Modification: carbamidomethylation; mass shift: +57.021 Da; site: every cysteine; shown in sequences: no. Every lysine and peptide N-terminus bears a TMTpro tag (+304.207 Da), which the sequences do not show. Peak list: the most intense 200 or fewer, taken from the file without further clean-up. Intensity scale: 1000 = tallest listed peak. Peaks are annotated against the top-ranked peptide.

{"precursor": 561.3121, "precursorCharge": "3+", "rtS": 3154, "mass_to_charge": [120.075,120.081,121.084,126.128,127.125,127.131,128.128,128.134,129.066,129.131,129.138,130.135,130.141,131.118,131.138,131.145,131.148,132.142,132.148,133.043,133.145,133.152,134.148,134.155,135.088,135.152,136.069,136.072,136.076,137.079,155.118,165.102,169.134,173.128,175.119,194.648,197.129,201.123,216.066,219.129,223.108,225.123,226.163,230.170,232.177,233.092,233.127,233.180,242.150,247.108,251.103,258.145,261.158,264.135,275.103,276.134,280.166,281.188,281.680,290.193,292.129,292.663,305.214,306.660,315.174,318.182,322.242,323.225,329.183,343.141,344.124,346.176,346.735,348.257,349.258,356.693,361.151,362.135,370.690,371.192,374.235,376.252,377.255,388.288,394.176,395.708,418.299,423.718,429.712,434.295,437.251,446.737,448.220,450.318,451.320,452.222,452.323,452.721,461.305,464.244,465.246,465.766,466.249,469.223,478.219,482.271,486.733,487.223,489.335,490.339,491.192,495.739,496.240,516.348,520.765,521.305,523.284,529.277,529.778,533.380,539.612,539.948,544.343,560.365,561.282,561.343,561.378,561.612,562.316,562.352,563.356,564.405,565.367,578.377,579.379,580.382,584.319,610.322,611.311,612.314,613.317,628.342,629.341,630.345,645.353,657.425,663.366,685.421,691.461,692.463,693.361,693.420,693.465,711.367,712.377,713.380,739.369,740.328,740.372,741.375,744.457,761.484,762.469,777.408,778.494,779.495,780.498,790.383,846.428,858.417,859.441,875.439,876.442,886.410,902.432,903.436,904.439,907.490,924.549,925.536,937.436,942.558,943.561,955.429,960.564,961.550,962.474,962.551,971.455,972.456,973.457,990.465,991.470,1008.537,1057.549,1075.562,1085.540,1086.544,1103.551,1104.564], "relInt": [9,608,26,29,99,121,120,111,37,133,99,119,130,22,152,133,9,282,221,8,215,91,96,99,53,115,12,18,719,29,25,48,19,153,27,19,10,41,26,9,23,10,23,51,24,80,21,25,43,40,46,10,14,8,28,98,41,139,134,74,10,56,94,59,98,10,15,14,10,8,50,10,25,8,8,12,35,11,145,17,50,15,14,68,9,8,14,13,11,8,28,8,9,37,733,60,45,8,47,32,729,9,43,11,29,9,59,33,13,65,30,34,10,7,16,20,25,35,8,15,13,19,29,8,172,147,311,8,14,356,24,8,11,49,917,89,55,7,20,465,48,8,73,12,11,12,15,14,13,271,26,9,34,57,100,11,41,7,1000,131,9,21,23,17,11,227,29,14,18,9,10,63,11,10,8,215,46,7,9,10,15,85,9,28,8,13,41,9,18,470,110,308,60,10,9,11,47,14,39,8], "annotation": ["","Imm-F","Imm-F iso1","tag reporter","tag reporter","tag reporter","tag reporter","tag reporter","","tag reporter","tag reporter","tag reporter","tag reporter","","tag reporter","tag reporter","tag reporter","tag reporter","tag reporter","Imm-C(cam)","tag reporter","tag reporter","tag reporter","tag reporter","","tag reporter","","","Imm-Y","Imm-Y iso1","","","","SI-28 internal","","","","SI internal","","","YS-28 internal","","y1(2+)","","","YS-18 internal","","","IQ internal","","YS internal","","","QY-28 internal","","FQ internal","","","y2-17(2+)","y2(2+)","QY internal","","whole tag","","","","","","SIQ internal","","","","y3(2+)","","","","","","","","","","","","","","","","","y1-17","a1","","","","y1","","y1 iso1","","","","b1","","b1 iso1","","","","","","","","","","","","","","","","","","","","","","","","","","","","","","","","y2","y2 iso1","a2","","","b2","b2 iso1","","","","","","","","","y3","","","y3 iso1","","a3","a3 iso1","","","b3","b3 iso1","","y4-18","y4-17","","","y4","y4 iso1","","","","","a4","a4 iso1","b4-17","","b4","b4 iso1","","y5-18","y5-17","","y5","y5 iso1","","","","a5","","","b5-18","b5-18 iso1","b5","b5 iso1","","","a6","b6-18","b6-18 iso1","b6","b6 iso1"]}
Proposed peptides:
- CFQYSIQK (99%)
PTMs: only the fixed ones | Elemental formula: C64[13C]14H122N14[15N]4O20S | Matched intensity: 75% | Bond coverage: 7 of 7 | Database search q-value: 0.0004 | Protein match: Isocitrate dehydrogenase [NADP], mitochondrial (Idh2, P54071) | Position in protein: 235-242 | Species: Mus musculus | Observed mass: 1680.914 Da

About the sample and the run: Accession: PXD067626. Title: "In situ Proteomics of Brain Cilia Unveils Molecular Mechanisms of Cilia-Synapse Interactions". The sample under study is from Mus musculus. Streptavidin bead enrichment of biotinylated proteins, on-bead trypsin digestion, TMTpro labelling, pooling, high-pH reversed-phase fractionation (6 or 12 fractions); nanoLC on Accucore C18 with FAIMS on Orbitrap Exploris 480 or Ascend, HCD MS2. Sample conditions: extract: streptavidin-enriched biotinylated proteins; fraction: fraction 9. Digestion protease: trypsin. Ion dissociation was performed by HCD.